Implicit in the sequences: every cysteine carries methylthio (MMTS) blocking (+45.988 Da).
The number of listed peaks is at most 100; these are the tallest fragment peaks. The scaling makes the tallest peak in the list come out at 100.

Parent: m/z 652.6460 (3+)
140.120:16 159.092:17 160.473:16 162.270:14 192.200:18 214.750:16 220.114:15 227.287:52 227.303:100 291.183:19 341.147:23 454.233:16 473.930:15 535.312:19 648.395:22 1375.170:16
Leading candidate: TTGPPYCWNELITLSSK
Confidence in the match: uncertain
Precursor neutral mass: 1954.916 Da
Fragment annotation: 159.092 (W immonium), 454.233 (b5), 535.312 (y5), 648.395 (y6)

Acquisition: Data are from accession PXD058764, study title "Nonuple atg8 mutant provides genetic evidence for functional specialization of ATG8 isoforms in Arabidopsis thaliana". Sample: Arabidopsis thaliana. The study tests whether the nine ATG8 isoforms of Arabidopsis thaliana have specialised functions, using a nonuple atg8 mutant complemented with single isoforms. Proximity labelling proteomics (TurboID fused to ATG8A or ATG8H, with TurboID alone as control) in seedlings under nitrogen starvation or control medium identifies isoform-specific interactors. Recorded for this sample: strain: Col-0; material: seedlings, 7-day-old; extract: streptavidin pull-down of biotinylated proteins, on-bead trypsin digest. The sample was digested using trypsin. Fragmentation by HCD; spectra measured on Orbitrap Exploris 480.